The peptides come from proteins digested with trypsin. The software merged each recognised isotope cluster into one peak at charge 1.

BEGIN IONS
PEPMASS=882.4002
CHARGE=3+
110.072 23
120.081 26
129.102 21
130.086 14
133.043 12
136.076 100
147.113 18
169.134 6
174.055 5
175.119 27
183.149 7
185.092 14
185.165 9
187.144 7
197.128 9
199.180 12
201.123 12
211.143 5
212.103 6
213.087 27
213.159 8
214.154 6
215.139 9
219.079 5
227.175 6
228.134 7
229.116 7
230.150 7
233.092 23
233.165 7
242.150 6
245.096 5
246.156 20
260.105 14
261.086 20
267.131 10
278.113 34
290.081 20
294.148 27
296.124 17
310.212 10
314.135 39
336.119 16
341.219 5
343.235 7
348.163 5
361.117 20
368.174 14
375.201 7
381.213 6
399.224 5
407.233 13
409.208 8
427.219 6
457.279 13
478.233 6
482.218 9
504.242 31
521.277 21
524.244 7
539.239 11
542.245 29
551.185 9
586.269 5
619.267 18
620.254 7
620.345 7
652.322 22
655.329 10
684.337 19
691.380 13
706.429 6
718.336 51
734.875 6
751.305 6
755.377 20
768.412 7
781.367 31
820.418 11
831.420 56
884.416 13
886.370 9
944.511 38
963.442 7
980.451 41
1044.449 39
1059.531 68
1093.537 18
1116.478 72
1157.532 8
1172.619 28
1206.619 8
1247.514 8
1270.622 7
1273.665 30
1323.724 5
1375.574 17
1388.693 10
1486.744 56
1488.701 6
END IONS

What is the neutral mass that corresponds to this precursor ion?
2644.179 Da, found by subtracting 1.00728 from the m/z and multiplying the difference by 3.

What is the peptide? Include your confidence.
MVHNGIEYGDMQLIC(+57.02)EAYNLM(+15.99)K
Estimated probability: 99%

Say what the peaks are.
  136.08 Imm-Y
  1116.48 b10
  980.45 y8-CH4SO
  1044.45 y8
  781.37 b7
  294.15 y2
  110.07 Imm-H
  652.32 b6
  129.10 y1-H2O
  521.28 y4
  361.12 int C(+57.02)EA
  755.38 y6
  684.34 y5
  1093.54 y9-CH4SO
  147.11 y1
  1375.57 b12
  336.12 int YGD
  368.17 b3
  130.09 y1-NH3
  691.38 y6-CH4SO
  884.42 y7
  457.28 y4-CH4SO
  407.23 y3
  133.04 Imm-C(cam)
  820.42 y7-CH4SO
  539.24 b5
  482.22 b4
  1247.51 b11
  1157.53 y9
  1206.62 y10-CH4SO
  343.24 y3-CH4SO
  230.15 y2-CH4SO
  1270.62 y10

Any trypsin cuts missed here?
Missed cleavages: none.

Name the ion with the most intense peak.
The peak at m/z 136.076 is assigned to Imm-Y, which represents the immonium ion of tyrosine.

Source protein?
6-phosphogluconate dehydrogenase, decarboxylating (LOC118264560, A0A9R0CXX4, Spodoptera frugiperda), residues 186 to 207; it is shared, with other genes numbering 1.

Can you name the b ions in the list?
b3, b4, b5, b6, b7, b10, b11 and b12.